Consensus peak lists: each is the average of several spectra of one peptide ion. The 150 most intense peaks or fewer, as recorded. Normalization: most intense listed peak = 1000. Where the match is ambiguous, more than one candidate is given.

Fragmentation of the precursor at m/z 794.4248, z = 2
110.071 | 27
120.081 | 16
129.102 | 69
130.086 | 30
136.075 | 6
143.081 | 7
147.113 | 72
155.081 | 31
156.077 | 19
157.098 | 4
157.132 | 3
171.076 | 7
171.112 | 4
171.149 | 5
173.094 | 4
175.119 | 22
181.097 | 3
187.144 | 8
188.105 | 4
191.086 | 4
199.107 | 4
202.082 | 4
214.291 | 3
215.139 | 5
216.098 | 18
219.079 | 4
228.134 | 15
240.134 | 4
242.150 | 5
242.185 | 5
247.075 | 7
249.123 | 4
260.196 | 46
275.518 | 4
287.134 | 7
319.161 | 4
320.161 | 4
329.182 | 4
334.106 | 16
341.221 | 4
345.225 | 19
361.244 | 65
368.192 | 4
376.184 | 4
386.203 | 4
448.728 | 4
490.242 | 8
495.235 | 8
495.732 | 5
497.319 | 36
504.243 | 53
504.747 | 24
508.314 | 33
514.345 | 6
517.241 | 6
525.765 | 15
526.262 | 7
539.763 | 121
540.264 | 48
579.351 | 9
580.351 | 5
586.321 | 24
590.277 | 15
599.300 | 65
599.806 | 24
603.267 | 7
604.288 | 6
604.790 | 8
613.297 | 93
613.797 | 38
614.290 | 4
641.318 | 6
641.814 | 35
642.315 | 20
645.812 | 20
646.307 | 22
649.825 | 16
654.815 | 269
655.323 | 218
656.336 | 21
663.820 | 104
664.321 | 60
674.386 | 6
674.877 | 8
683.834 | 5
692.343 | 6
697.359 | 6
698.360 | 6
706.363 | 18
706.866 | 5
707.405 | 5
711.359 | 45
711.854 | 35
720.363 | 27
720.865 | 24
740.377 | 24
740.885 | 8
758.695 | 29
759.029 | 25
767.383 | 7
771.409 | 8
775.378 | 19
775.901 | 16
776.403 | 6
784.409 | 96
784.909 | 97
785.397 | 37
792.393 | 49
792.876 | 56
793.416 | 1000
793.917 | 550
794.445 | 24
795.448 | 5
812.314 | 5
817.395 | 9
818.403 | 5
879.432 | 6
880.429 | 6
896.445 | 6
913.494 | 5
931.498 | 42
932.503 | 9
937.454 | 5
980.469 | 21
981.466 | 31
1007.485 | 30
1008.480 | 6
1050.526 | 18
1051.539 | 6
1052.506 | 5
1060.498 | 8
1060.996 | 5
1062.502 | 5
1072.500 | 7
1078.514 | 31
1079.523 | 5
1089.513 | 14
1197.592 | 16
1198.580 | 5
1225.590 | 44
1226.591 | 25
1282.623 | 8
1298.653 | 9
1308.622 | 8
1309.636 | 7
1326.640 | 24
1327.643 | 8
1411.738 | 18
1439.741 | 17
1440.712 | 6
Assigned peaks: y1 at 147.11, a2 at 129.10, y3 at 361.24, y2 at 260.20, y8 at 931.50, b5 at 497.32, y4 at 508.31, y1-NH3 at 130.09, imm. H at 110.07, imm. F at 120.08, b3 at 228.13, y8 isotope at 932.50, y5 at 579.35, int(SQA) at 287.13, y2-H2O at 242.19, y5 isotope at 580.35, int(GAL) at 242.15, y8-H2O at 913.49, y6 at 707.41, b2 at 157.10, int(AFT) at 320.16, b4 at 341.22
Rank 1: VGALRC[Carbamidomethyl]HSQAFTIK
Conf.: near certain
Share of listed intensity explained: 11%
Bonds covered: 11 of 13
Stretches of unproven order: V1-G2, H7-S8

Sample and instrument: Sample origin: Escherichia coli. Precursor fragmentation: HCD.